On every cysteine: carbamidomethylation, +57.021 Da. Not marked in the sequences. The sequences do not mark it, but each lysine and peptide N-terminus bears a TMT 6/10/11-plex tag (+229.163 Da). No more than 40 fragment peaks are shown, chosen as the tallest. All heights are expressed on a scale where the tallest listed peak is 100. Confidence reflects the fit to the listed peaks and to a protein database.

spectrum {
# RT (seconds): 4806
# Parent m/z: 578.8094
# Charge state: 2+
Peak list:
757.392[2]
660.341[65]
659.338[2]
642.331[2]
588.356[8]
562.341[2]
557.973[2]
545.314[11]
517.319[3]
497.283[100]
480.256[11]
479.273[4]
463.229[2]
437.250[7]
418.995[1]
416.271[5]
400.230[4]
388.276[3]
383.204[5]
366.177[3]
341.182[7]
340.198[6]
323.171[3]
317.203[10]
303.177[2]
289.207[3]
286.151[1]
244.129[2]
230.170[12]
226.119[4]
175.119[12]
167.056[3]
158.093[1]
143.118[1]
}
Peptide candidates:
- SVEDPPQR (firm)
Mods: only the fixed ones
Monoisotopic mass: 1155.6087 Da
Mass error: -3.8 ppm
Intensity explained: 86%
Cleavages seen: 7 of 7
Protein match: Electron transfer flavoprotein subunit beta (ETFB, P38117)
Protein positions: 226-233
Taxon: Homo sapiens
Residues the ladder does not order: none
Interpreted peaks: y(4) = 497.28, b(4) = 660.34, cleaved tag = 230.17, y(1) = 175.12, b(3) = 545.31, y(4)-NH3 = 480.26, b(1) = 317.20, y(3)-NH3 = 383.20, b(2) = 416.27, y(4)-H2O = 479.27, int. PQ = 226.12, y(3) = 400.23, a(2) = 388.28, a(1) = 289.21, int. PPQ = 323.17, a(3) = 517.32, b(4)-H2O = 642.33, y(2) = 303.18, b(5) = 757.39, y(1)-NH3 = 158.09, y(2)-NH3 = 286.15

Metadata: Taxonomy: Homo sapiens. Experimental condition: material: lung tissue; clinical group: never-smoker lung adenocarcinoma without EGFR or ALK alteration; extract: tryptic peptides, high-pH reversed-phase fraction, global proteome; fraction: 7. Digestion: trypsin. Which instrument and fragmentation? Q Exactive and HCD.